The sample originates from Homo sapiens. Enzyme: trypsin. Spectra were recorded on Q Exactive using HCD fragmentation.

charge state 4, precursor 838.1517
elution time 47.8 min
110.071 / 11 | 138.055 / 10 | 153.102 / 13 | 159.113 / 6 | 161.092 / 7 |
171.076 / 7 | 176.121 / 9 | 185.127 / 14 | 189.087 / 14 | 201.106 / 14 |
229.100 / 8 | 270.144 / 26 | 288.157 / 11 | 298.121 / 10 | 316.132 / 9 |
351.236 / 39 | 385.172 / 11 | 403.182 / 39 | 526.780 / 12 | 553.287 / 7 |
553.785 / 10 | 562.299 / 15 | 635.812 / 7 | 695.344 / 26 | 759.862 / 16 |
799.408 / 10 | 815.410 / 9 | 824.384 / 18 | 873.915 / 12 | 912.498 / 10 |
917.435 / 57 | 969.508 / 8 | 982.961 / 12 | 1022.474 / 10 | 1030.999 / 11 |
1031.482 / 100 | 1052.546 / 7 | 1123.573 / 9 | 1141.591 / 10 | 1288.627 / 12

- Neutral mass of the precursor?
  In daltons, 3348.578, from (m/z − 1.00728) × 4.

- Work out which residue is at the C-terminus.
  That is arginine (R).

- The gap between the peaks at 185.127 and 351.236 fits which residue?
  It works out to 166.109, which fits arginine (R) with a heavy SILAC label (residue mass 166.109).

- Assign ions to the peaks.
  [(110.071, "immonium H"), (161.092, "a2"), (171.076, "b2-H2O"), (176.121, "y2++"), (185.127, "y1"), (189.087, "b2"), (201.106, "int. PM-CO"), (229.100, "int. PM"), (270.144, "b3-H2O"), (288.157, "b3"), (316.132, "int. AM(ox)P"), (351.236, "y2"), (526.780, "b10-H2O++"), (553.785, "y9++"), (562.299, "b11-H2O++"), (635.812, "b12-H2O++"), (695.344, "y12++"), (759.862, "y13++"), (799.408, "b7"), (824.384, "y14++"), (873.915, "y15++"), (912.498, "b8"), (917.435, "y16++"), (969.508, "b9"), (982.961, "y17++"), (1022.474, "y18-H2O++"), (1031.482, "y18++"), (1052.546, "b10-H2O"), (1123.573, "b11-H2O"), (1141.591, "b11"), (1288.627, "b12")]

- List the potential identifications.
  TSVVFHQLGTAM(ox)PMSVEEGPEC(cam)QGPVVDR(+10)R(+10) 0.99

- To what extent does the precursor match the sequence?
  Computed m/z 838.1524, giving -0.8 ppm error.

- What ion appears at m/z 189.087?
  The ion at m/z 189.087 is b2, corresponding to the first 2 residues (TS), charge 1+.

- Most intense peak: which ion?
  That's y18++ at m/z 1031.482, in other words the last 18 residues (PMSVEEGPECQGPVVDRR), charge 2+.

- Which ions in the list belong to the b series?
  b2, b3, b7, b8, b9, b11 and b12.